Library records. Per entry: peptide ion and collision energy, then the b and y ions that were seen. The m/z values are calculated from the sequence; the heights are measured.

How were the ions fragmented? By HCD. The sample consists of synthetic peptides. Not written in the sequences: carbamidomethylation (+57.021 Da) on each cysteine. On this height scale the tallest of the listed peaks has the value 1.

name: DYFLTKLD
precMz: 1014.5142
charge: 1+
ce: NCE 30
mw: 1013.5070
mz_values: [426.1660,279.0975,375.2238,881.4767,476.2715,539.2500,640.2977,589.3555,899.4873]
intensity_values: [1.000,0.630,0.340,0.340,0.290,0.230,0.200,0.070,0.050]
label: ["b3","b2","y3","b7","y4","b4","b5","y5","y7"]

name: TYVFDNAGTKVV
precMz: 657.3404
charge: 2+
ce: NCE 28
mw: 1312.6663
mz_values: [265.1183,950.4942,1049.5626,364.1867,803.4258,217.1547,503.3188,688.3988,345.2496,574.3559,1097.5262,525.2849,549.2667,969.4312,118.0863,446.2973,511.2551,598.8010,811.3621,1196.5946,626.2820]
intensity_values: [1.000,0.477,0.443,0.261,0.159,0.080,0.080,0.080,0.068,0.045,0.045,0.034,0.034,0.034,0.023,0.023,0.023,0.023,0.023,0.023,0.011]
label: ["b2","y9","y10","b3","y8","y2","y5","y7","y3","y6","b10","y10^2+","b10^2+","b9","y1","y4","b4","b11^2+","b7","b11","b5"]

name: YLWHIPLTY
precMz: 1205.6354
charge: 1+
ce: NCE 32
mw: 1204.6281
mz_values: [600.2929,713.3770,463.2340,493.2657,277.1547,283.1288,606.3497,743.4086,810.4297,923.5138]
intensity_values: [1.000,0.380,0.130,0.120,0.080,0.060,0.030,0.020,0.020,0.010]
label: ["b4","b5","b3","y4","b2","y2","y5","y6","b6","b7"]